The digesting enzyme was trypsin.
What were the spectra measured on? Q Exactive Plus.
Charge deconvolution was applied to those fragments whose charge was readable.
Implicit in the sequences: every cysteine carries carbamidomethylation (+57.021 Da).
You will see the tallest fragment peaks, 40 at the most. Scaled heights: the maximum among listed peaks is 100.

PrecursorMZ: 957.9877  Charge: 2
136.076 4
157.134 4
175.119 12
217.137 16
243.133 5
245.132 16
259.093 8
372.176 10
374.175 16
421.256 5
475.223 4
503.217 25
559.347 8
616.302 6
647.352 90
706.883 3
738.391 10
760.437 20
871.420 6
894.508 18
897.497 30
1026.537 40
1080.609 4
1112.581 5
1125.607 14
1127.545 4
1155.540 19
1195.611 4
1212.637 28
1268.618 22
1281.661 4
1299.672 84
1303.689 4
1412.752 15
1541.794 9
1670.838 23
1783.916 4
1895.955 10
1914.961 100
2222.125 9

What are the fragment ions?
175.119 → y1 +R
421.256 → y3 +FV
647.352 → y5 +PE
760.437 → y6 +I
897.497 → y7 +H
1026.537 → y8 +E
1125.607 → y9 +V
1212.637 → y10 +S
1299.672 → y11 +S
1412.752 → y12 +I
706.883 → y12^2+
1541.794 → y13 +E
1670.838 → y14 +E
1783.916 → y15 +L
245.132 → b2 +ML
374.175 → b3 +E
503.217 → b4 +E
616.302 → b5 +I
1155.540 → b10
1268.618 → b11 +I
1195.611 → y10-17
1281.661 → y11-18
871.420 → b8-18
217.137 → a2
475.223 → a4
1127.545 → a10
1914.961 → parent
243.133 → internal LE
259.093 → internal EE
372.176 → internal LEE

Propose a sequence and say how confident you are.
MLEEISSVEHIPEFVR, almost certain, 99%

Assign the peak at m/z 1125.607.
m/z 1125.607 is identified as y9, representing the last 9 residues (VEHIPEFVR), charge 1+.

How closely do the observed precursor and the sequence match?
The theoretical m/z is 957.9851, which gives an error of +2.7 ppm.